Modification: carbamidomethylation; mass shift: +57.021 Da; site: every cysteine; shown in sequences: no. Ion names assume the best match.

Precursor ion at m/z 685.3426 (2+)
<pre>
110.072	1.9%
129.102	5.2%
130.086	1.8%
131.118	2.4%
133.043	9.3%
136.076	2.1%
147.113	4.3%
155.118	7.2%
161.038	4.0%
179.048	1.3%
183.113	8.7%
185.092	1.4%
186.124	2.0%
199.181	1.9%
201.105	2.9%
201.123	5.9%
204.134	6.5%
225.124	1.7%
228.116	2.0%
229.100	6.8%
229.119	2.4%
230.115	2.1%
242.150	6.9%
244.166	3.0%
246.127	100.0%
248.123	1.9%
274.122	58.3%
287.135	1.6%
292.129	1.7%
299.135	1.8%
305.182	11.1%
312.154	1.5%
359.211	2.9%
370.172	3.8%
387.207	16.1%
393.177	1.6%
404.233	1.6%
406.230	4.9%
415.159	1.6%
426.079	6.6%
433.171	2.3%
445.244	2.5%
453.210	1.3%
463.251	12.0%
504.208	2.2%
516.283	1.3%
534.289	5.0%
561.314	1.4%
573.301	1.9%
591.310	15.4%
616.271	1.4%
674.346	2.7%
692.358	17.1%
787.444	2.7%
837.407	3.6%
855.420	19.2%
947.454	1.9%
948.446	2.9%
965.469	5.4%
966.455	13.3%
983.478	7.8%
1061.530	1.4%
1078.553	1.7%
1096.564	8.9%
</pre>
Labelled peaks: 147.113 -> y1 +K; 204.134 -> y2 +G; 305.182 -> y3 +T; 406.230 -> y4 +T; 463.251 -> y5 +G; 534.289 -> y6 +A; 591.310 -> y7 +G; 692.358 -> y8 +T; 855.420 -> y9 +Y; 983.478 -> y10 +Q; 1096.564 -> y11 +I; 274.122 -> b2 +CL; 387.207 -> b3 +I; 129.102 -> y1-H2O; 130.086 -> y1-NH3; 186.124 -> y2-H2O; 445.244 -> y5-H2O; 516.283 -> y6-H2O; 573.301 -> y7-H2O; 674.346 -> y8-H2O; 837.407 -> y9-H2O; 965.469 -> y10-H2O; 966.455 -> y10-NH3; 1078.553 -> y11-H2O; 133.043 -> a1; 246.127 -> a2; 359.211 -> a3; 230.115 -> int TGA; 242.150 -> int IQ; 287.135 -> int TGAG; 292.129 -> int QY; 393.177 -> int QYT; 136.076 -> immonium Y
Call: CLIQYTGAGTTGK
Confidence in the match: near certain
Could also be: n/a
Modified residues: only the fixed ones | Formula: C58H96N16O20S | Calculated mass: 1368.6708 Da | Cleavages seen: 11 of 12 | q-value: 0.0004 | Neutral mass: 1368.671 Da

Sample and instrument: The study covers Spodoptera frugiperda and Trichoplusia ni. Sample conditions: strain: Sf21; material: cells; extract: tryptic peptides, high pH reversed-phase prefractionated; method: MaxQuant Andromeda peak list, HCD FTMS. Cleaved with trypsin. Where isotope peaks gave a fragment's charge, it was converted to its singly charged m/z.